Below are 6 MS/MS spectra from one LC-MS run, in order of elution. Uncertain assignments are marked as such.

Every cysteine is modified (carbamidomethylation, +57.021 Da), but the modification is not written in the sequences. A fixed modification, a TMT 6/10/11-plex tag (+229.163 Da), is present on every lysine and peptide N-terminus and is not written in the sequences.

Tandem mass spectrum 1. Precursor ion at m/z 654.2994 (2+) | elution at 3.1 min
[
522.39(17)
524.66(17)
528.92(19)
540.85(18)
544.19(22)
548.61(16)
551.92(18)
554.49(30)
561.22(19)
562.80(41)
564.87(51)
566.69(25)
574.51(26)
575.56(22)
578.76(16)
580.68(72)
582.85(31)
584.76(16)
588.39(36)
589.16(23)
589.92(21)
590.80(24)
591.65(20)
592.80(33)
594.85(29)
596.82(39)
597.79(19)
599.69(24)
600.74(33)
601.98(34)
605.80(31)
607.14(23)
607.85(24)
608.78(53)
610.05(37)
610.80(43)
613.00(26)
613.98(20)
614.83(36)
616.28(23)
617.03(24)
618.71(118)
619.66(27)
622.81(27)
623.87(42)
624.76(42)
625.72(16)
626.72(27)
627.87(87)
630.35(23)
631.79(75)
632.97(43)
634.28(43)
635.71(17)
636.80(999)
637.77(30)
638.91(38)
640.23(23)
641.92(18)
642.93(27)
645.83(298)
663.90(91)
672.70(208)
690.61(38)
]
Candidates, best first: no reliable match

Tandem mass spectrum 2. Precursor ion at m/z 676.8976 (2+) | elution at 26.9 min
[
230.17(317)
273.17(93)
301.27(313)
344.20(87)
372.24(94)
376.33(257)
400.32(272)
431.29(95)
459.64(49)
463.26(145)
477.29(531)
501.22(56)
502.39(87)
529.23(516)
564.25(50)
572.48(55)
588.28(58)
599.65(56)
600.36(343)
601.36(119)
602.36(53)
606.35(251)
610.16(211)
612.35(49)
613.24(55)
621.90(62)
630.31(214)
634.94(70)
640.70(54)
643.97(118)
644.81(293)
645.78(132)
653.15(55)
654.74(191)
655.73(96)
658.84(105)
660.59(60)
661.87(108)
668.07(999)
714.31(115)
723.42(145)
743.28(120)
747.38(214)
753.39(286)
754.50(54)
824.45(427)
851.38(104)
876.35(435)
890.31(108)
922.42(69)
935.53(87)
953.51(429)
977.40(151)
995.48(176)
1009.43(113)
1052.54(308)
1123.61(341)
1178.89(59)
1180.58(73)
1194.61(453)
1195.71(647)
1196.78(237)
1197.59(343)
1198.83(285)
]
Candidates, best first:
#1 NSAQLFSK, probability 85%
Peak identities: 344.20: b1; 376.33: y1; 431.29: b2; 463.26: y2; 502.39: b3; 610.16: y3; 612.35: b4-H2O; 613.24: b4-NH3; 630.31: b4; 668.07: precursor-H2O^2; 723.42: y4; 743.28: b5; 851.38: y5; 890.31: b6; 922.42: y6; 977.40: b7; 1009.43: y7

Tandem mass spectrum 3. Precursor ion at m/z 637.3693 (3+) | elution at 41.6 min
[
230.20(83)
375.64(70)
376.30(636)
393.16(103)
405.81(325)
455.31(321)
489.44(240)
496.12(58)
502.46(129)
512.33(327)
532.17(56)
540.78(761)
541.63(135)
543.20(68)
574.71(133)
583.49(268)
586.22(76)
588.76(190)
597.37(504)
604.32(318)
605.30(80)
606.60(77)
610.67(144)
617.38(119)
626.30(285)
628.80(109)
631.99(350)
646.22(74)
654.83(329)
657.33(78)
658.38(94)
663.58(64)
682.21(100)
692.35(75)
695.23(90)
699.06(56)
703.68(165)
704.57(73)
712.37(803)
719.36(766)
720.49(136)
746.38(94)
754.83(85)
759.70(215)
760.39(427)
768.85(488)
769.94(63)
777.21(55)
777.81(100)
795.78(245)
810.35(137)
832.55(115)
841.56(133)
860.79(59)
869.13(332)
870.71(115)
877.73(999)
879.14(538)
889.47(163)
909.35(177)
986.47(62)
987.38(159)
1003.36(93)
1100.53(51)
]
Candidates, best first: unidentified

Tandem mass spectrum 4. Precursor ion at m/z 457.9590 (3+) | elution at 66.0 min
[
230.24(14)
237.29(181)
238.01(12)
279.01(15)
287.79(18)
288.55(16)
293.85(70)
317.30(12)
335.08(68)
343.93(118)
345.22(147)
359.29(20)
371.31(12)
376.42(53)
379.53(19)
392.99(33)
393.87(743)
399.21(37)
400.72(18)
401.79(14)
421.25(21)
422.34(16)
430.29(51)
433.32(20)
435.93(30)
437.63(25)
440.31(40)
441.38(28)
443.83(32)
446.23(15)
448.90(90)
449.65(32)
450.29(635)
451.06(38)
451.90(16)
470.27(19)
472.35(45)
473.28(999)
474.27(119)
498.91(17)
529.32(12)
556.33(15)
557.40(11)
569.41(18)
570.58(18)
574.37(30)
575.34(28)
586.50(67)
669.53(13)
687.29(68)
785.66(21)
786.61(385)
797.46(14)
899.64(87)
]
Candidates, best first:
#1 DALSAVLPK, probability 85%
Peak identities: 237.29: y2^2; 293.85: y3^2; 345.22: b1; 376.42: y1; 393.87: b6^2; 450.29: b7^2; 473.28: y2; 474.27: y2 13C; 586.50: y3; 687.29: b5; 786.61: b6; 899.64: b7

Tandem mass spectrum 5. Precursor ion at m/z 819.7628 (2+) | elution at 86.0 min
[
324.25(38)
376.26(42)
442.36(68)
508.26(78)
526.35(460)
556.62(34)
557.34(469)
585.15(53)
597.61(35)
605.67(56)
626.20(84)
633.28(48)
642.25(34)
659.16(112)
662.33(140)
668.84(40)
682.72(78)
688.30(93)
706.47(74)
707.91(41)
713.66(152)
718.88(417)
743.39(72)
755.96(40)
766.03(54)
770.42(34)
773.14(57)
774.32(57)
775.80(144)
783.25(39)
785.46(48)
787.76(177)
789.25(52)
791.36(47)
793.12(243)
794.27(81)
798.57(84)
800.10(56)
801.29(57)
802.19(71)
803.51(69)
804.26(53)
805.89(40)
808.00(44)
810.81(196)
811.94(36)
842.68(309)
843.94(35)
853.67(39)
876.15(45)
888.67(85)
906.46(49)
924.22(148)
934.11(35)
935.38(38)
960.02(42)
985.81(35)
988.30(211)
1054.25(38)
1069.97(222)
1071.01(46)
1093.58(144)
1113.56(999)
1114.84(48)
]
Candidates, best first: no peptide assigned

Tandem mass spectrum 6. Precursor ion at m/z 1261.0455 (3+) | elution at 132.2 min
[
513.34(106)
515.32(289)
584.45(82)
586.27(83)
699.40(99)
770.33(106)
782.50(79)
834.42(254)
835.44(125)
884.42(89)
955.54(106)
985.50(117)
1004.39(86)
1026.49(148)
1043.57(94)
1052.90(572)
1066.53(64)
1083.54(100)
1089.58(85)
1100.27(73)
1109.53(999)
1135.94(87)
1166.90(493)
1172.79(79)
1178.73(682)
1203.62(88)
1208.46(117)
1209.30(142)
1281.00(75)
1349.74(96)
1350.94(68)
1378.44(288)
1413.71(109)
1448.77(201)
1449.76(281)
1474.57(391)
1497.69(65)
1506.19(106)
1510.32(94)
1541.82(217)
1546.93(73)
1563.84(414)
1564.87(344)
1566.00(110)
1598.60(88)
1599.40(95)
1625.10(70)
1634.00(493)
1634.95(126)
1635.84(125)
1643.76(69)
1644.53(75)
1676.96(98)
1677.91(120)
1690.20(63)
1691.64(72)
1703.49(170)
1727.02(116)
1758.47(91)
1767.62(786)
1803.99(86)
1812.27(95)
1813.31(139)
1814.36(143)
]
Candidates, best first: unidentified

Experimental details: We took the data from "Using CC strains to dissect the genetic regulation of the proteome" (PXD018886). Source species: Mus musculus. Liver proteomes from male and female mice of 58 Collaborative Cross inbred strains were profiled to study genetic and sex regulation of protein abundance and map protein QTLs. Samples were multiplexed in twelve TMT11plex sets with a pooled reference channel, each fractionated before LC-MS/MS. Peptides were produced with trypsin as the protease. Acquisition: CID on Orbitrap Fusion Lumos. Fragment m/z values are accurate only to about 0.5.